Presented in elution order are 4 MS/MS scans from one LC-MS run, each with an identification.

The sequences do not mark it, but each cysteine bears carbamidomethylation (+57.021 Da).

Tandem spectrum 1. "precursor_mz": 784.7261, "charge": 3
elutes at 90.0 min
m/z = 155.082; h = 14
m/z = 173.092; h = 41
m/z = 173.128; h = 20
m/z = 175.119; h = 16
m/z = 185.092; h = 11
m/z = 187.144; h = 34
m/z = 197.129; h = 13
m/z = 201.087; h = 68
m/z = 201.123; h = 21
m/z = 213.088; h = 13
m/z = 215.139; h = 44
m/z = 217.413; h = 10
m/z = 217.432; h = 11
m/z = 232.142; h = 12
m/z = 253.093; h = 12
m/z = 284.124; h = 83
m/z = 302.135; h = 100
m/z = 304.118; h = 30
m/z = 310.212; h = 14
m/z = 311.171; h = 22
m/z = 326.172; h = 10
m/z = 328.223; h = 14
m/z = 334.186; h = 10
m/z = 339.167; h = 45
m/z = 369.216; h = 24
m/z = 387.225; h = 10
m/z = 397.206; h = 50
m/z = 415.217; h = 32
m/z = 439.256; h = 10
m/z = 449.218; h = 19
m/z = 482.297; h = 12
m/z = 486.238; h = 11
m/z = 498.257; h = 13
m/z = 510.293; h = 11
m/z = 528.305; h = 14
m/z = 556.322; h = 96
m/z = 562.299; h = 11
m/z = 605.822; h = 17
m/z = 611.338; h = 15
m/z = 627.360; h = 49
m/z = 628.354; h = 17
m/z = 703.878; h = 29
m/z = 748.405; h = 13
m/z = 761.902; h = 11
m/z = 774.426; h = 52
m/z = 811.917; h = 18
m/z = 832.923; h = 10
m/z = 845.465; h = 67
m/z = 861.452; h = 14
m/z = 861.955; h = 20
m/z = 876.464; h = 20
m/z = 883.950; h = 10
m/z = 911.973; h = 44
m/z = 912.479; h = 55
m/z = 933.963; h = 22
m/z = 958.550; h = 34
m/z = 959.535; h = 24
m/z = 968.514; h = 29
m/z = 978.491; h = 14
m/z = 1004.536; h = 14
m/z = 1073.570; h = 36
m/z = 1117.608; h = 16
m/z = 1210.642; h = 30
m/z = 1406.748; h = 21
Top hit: (-17.03)-QNLFTTWSHHLQQANIQFR
Probability correct: 0.90
Intensity explained: 11%
Cleavages seen: 8 of 18
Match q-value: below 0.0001
Matched peaks:
m/z = 155.082; h = 14; label = ?
m/z = 173.092; h = 41; label = ?
m/z = 173.128; h = 20; label = ?
m/z = 175.119; h = 16; label = y(1)
m/z = 185.092; h = 11; label = ?
m/z = 187.144; h = 34; label = ?
m/z = 197.129; h = 13; label = ?
m/z = 201.087; h = 68; label = ?
m/z = 201.123; h = 21; label = ?
m/z = 213.088; h = 13; label = ?
m/z = 215.139; h = 44; label = ?
m/z = 217.413; h = 10; label = ?
m/z = 217.432; h = 11; label = ?
m/z = 232.142; h = 12; label = ?
m/z = 253.093; h = 12; label = ?
m/z = 284.124; h = 83; label = ?
m/z = 302.135; h = 100; label = ?
m/z = 304.118; h = 30; label = ?
m/z = 310.212; h = 14; label = ?
m/z = 311.171; h = 22; label = a(3)
m/z = 326.172; h = 10; label = ?
m/z = 328.223; h = 14; label = ?
m/z = 334.186; h = 10; label = ?
m/z = 339.167; h = 45; label = b(3)
m/z = 369.216; h = 24; label = ?
m/z = 387.225; h = 10; label = ?
m/z = 397.206; h = 50; label = ?
m/z = 415.217; h = 32; label = ?
m/z = 439.256; h = 10; label = ?
m/z = 449.218; h = 19; label = ?
m/z = 482.297; h = 12; label = ?
m/z = 486.238; h = 11; label = b(4)
m/z = 498.257; h = 13; label = ?
m/z = 510.293; h = 11; label = ?
m/z = 528.305; h = 14; label = ?
m/z = 556.322; h = 96; label = ?
m/z = 562.299; h = 11; label = ?
m/z = 605.822; h = 17; label = ?
m/z = 611.338; h = 15; label = ?
m/z = 627.360; h = 49; label = ?
m/z = 628.354; h = 17; label = ?
m/z = 703.878; h = 29; label = ?
m/z = 748.405; h = 13; label = y(6)
m/z = 761.902; h = 11; label = ?
m/z = 774.426; h = 52; label = ?
m/z = 811.917; h = 18; label = ?
m/z = 832.923; h = 10; label = y(13)²⁺
m/z = 845.465; h = 67; label = ?
m/z = 861.452; h = 14; label = ?
m/z = 861.955; h = 20; label = ?
m/z = 876.464; h = 20; label = y(7)
m/z = 883.950; h = 10; label = ?
m/z = 911.973; h = 44; label = ?
m/z = 912.479; h = 55; label = ?
m/z = 933.963; h = 22; label = y(15)²⁺
m/z = 958.550; h = 34; label = ?
m/z = 959.535; h = 24; label = ?
m/z = 968.514; h = 29; label = ?
m/z = 978.491; h = 14; label = ?
m/z = 1004.536; h = 14; label = y(8)
m/z = 1073.570; h = 36; label = ?
m/z = 1117.608; h = 16; label = y(9)
m/z = 1210.642; h = 30; label = ?
m/z = 1406.748; h = 21; label = ?
Another precursor seems to contribute: AETLLTVTDPVHDIAFAPNLGR [z=3] - 201.087 b(2); 232.142 y(2); 302.135 b(3); 415.217 b(4); 528.305 b(5); 556.322 y(5); 627.360 y(6); 774.426 y(7); 845.465 y(8); 958.550 y(9); 1073.570 y(10); 1406.748 y(13)

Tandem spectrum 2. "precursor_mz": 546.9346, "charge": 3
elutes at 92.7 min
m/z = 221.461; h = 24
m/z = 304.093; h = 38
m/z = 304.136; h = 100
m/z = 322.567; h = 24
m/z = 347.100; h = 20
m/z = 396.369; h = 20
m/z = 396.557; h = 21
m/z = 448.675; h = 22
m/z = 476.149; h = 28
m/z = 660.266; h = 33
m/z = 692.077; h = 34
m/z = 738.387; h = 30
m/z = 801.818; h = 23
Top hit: CGEEIALQFVDMVK
Probability correct: 0.90
Intensity explained: 27%
Cleavages seen: 4 of 13
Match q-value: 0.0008
Matched peaks:
m/z = 221.461; h = 24; label = ?
m/z = 304.093; h = 38; label = ?
m/z = 304.136; h = 100; label = ?
m/z = 322.567; h = 24; label = ?
m/z = 347.100; h = 20; label = b(3)
m/z = 396.369; h = 20; label = ?
m/z = 396.557; h = 21; label = ?
m/z = 448.675; h = 22; label = ?
m/z = 476.149; h = 28; label = b(4)
m/z = 660.266; h = 33; label = b(6)
m/z = 692.077; h = 34; label = ?
m/z = 738.387; h = 30; label = y(6)
m/z = 801.818; h = 23; label = ?

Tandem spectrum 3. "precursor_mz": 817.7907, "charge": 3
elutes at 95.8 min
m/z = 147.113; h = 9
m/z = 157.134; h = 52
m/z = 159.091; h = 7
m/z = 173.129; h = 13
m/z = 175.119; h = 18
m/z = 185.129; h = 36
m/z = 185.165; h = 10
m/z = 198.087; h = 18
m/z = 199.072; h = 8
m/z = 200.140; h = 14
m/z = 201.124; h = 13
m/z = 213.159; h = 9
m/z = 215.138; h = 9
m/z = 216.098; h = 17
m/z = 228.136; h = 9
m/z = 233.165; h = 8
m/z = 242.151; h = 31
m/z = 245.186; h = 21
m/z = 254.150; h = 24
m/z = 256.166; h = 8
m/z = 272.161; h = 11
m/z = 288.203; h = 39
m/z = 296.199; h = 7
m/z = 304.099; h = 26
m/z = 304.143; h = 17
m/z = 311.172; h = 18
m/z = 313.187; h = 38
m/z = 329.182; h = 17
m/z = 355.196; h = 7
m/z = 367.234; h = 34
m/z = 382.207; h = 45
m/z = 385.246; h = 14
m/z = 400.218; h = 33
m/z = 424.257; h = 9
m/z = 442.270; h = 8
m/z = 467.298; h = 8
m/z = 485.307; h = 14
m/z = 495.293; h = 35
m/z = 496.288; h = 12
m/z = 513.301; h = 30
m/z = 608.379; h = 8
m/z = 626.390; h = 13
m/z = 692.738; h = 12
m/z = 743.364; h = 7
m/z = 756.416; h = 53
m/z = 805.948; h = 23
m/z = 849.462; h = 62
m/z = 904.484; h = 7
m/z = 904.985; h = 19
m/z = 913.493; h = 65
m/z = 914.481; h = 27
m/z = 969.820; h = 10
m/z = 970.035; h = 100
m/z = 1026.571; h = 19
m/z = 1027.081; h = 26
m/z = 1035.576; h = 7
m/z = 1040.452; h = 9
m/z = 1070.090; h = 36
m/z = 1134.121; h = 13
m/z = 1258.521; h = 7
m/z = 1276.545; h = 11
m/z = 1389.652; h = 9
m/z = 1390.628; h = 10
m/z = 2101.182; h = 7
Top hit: ALQSLLQSVPLSELREQAAELR
Probability correct: 0.90
Intensity explained: 70%
Cleavages seen: 10 of 21
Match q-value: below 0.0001
Matched peaks:
m/z = 147.113; h = 9; label = ?
m/z = 157.134; h = 52; label = a(2)
m/z = 159.091; h = 7; label = ?
m/z = 173.129; h = 13; label = internal SL-CO
m/z = 175.119; h = 18; label = y(1)
m/z = 185.129; h = 36; label = b(2)
m/z = 185.165; h = 10; label = ?
m/z = 198.087; h = 18; label = internal QS-H2O
m/z = 199.072; h = 8; label = ?
m/z = 200.140; h = 14; label = ?
m/z = 201.124; h = 13; label = internal SL
m/z = 213.159; h = 9; label = ?
m/z = 215.138; h = 9; label = ?
m/z = 216.098; h = 17; label = internal QS
m/z = 228.136; h = 9; label = ?
m/z = 233.165; h = 8; label = ?
m/z = 242.151; h = 31; label = internal LQ
m/z = 245.186; h = 21; label = ?
m/z = 254.150; h = 24; label = ?
m/z = 256.166; h = 8; label = ?
m/z = 272.161; h = 11; label = ?
m/z = 288.203; h = 39; label = y(2)
m/z = 296.199; h = 7; label = ?
m/z = 304.099; h = 26; label = ?
m/z = 304.143; h = 17; label = ?
m/z = 311.172; h = 18; label = internal LQS-H2O
m/z = 313.187; h = 38; label = b(3)
m/z = 329.182; h = 17; label = internal LQS
m/z = 355.196; h = 7; label = ?
m/z = 367.234; h = 34; label = ?
m/z = 382.207; h = 45; label = b(4)-H2O
m/z = 385.246; h = 14; label = ?
m/z = 400.218; h = 33; label = b(4)
m/z = 424.257; h = 9; label = ?
m/z = 442.270; h = 8; label = internal LQSL
m/z = 467.298; h = 8; label = ?
m/z = 485.307; h = 14; label = a(5)
m/z = 495.293; h = 35; label = b(5)-H2O
m/z = 496.288; h = 12; label = ?
m/z = 513.301; h = 30; label = b(5)
m/z = 608.379; h = 8; label = b(6)-H2O
m/z = 626.390; h = 13; label = b(6)
m/z = 692.738; h = 12; label = ?
m/z = 743.364; h = 7; label = ?
m/z = 756.416; h = 53; label = y(13)²⁺
m/z = 805.948; h = 23; label = y(14)²⁺
m/z = 849.462; h = 62; label = y(15)²⁺
m/z = 904.484; h = 7; label = y(16)-H2O²⁺
m/z = 904.985; h = 19; label = y(16)-NH3²⁺
m/z = 913.493; h = 65; label = y(16)²⁺
m/z = 914.481; h = 27; label = ?
m/z = 969.820; h = 10; label = ?
m/z = 970.035; h = 100; label = y(17)²⁺
m/z = 1026.571; h = 19; label = y(18)²⁺
m/z = 1027.081; h = 26; label = y(18)²⁺ iso1
m/z = 1035.576; h = 7; label = ?
m/z = 1040.452; h = 9; label = ?
m/z = 1070.090; h = 36; label = y(19)²⁺
m/z = 1134.121; h = 13; label = y(20)²⁺
m/z = 1258.521; h = 7; label = ?
m/z = 1276.545; h = 11; label = ?
m/z = 1389.652; h = 9; label = ?
m/z = 1390.628; h = 10; label = ?
m/z = 2101.182; h = 7; label = ?

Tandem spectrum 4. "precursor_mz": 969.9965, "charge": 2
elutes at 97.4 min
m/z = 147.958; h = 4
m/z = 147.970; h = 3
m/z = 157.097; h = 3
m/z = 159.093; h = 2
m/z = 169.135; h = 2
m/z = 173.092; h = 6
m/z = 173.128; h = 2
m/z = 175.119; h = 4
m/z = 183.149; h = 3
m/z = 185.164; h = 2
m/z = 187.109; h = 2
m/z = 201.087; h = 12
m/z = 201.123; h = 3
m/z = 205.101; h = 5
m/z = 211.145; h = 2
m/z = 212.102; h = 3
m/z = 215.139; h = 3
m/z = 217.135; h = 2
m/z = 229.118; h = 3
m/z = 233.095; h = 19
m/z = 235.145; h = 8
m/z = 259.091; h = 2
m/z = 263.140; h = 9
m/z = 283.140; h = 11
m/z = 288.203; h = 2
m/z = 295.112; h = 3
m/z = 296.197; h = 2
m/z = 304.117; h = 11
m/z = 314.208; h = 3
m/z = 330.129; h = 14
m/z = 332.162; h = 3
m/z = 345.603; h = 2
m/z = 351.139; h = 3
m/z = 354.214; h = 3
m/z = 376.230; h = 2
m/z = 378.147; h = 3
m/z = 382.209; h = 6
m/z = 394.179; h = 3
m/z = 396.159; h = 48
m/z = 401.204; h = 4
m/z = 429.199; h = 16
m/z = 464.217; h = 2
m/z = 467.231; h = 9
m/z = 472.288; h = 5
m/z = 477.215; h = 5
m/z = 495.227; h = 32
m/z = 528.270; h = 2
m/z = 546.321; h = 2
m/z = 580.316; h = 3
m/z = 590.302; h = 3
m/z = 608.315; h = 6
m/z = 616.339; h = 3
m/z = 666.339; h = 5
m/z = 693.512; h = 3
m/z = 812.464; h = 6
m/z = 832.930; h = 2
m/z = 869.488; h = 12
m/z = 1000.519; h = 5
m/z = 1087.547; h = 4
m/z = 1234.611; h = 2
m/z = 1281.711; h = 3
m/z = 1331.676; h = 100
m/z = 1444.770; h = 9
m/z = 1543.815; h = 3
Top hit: TMYVIPFSMGPVGSPLSR
Probability correct: 0.99
Intensity explained: 70%
Cleavages seen: 12 of 17
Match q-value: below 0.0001
Matched peaks:
m/z = 147.958; h = 4; label = ?
m/z = 147.970; h = 3; label = ?
m/z = 157.097; h = 3; label = internal VG
m/z = 159.093; h = 2; label = ?
m/z = 169.135; h = 2; label = ?
m/z = 173.092; h = 6; label = ?
m/z = 173.128; h = 2; label = internal LS-CO
m/z = 175.119; h = 4; label = y(1)
m/z = 183.149; h = 3; label = internal IP-CO
m/z = 185.164; h = 2; label = ?
m/z = 187.109; h = 2; label = ?
m/z = 201.087; h = 12; label = ?
m/z = 201.123; h = 3; label = internal LS
m/z = 205.101; h = 5; label = a(2)
m/z = 211.145; h = 2; label = internal IP
m/z = 212.102; h = 3; label = ?
m/z = 215.139; h = 3; label = ?
m/z = 217.135; h = 2; label = ?
m/z = 229.118; h = 3; label = ?
m/z = 233.095; h = 19; label = b(2)
m/z = 235.145; h = 8; label = internal YV-CO
m/z = 259.091; h = 2; label = ?
m/z = 263.140; h = 9; label = internal YV
m/z = 283.140; h = 11; label = ?
m/z = 288.203; h = 2; label = ?
m/z = 295.112; h = 3; label = internal MY
m/z = 296.197; h = 2; label = ?
m/z = 304.117; h = 11; label = ?
m/z = 314.208; h = 3; label = ?
m/z = 330.129; h = 14; label = ?
m/z = 332.162; h = 3; label = internal PFS
m/z = 345.603; h = 2; label = ?
m/z = 351.139; h = 3; label = ?
m/z = 354.214; h = 3; label = ?
m/z = 376.230; h = 2; label = ?
m/z = 378.147; h = 3; label = b(3)-H2O
m/z = 382.209; h = 6; label = ?
m/z = 394.179; h = 3; label = internal MYV
m/z = 396.159; h = 48; label = b(3)
m/z = 401.204; h = 4; label = ?
m/z = 429.199; h = 16; label = ?
m/z = 464.217; h = 2; label = ?
m/z = 467.231; h = 9; label = a(4)
m/z = 472.288; h = 5; label = y(4)
m/z = 477.215; h = 5; label = b(4)-H2O
m/z = 495.227; h = 32; label = b(4)
m/z = 528.270; h = 2; label = ?
m/z = 546.321; h = 2; label = ?
m/z = 580.316; h = 3; label = a(5)
m/z = 590.302; h = 3; label = b(5)-H2O
m/z = 608.315; h = 6; label = b(5)
m/z = 616.339; h = 3; label = y(6)
m/z = 666.339; h = 5; label = y(13)²⁺
m/z = 693.512; h = 3; label = ?
m/z = 812.464; h = 6; label = y(8)
m/z = 832.930; h = 2; label = ?
m/z = 869.488; h = 12; label = y(9)
m/z = 1000.519; h = 5; label = y(10)
m/z = 1087.547; h = 4; label = y(11)
m/z = 1234.611; h = 2; label = y(12)
m/z = 1281.711; h = 3; label = ?
m/z = 1331.676; h = 100; label = y(13)
m/z = 1444.770; h = 9; label = y(14)
m/z = 1543.815; h = 3; label = y(15)

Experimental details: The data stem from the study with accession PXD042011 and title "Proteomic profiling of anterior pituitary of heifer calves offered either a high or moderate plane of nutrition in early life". The sample was taken from Bos taurus. The study asks how an enhanced plane of nutrition in early life affects the anterior pituitary proteome of heifer calves. Calves were fed a high or moderate plane of nutrition from 3 to 21 weeks of age. Anterior pituitary tissue was then harvested for label-free proteomics. Frozen pituitary tissue was bead-homogenised and the protein extracted, then digested with the PreOmics iST kit. Label-free LC-MS/MS used an M-Class UPLC coupled to a Q Exactive HF-X in random order. Proteins were quantified with MaxQuant. Experimental condition: material: anterior pituitary; time: 21 weeks of age. The protein sample was treated with trypsin for digestion. Precursors were fragmented using HCD.